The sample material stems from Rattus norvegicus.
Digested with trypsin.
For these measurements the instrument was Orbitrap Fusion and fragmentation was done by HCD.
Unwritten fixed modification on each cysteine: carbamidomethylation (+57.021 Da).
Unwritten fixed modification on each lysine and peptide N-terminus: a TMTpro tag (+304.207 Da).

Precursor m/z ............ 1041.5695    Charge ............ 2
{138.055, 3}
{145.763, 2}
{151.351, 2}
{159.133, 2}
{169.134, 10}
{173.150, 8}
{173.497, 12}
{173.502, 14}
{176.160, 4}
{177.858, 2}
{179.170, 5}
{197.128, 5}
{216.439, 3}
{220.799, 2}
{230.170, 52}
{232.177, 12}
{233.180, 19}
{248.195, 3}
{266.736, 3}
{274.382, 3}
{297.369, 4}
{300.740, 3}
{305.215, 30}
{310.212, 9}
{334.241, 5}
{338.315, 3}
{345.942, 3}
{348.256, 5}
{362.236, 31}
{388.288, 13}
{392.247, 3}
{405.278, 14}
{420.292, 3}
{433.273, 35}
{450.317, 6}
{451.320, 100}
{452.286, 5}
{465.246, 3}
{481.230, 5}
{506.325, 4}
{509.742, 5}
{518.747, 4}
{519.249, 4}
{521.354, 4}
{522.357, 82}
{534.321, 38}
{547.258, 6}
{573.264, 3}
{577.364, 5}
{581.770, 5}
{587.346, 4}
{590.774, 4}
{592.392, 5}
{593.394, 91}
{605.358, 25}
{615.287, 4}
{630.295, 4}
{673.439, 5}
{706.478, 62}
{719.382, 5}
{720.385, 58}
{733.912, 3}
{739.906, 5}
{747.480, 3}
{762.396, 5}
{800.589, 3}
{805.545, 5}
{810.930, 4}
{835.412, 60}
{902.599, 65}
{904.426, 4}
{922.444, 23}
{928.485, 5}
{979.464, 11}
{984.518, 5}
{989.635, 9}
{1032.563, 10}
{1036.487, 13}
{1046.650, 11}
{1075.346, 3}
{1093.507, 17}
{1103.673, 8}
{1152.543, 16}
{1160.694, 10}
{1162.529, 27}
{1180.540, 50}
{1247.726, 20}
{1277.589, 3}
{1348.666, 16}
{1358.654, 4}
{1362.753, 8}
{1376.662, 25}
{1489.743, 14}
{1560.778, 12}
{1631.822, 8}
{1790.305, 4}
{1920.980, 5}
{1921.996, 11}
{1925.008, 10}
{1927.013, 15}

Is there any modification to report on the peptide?
None.

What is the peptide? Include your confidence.
GATADDSGGGSPVLAAK (0.99)

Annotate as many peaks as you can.
451.32,y1
593.39,y3
522.36,y2
902.60,y6
706.48,y4
835.41,b6
720.39,b5
1180.54,b11
534.32,b3
433.27,b2
362.24,b1
305.22,whole tag
1162.53,b11-H2O
1376.66,b13
605.36,b4
922.44,b7
1247.73,y11
1093.51,b10
1348.67,a13
1152.54,a11
405.28,a2
1489.74,b14
1036.49,b9
1560.78,b15
1046.65,y8
979.46,b8
169.13,internal-PV-CO
1032.56,parent-H2O++
1160.69,y10
989.64,y7
310.21,internal-PVL
1103.67,y9
1631.82,b16
1362.75,y12
805.55,y5
197.13,internal-PV
452.29,internal-PVLAA
334.24,a1
577.36,a4
1358.65,b13-H2O
904.43,b7-H2O
506.33,a3
587.35,b4-H2O
1277.59,b12

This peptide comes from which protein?
Formin 2 (Fmn2, A0A8I6AUE2), residues 490 to 506; the same sequence is also encoded elsewhere (other genes: 1).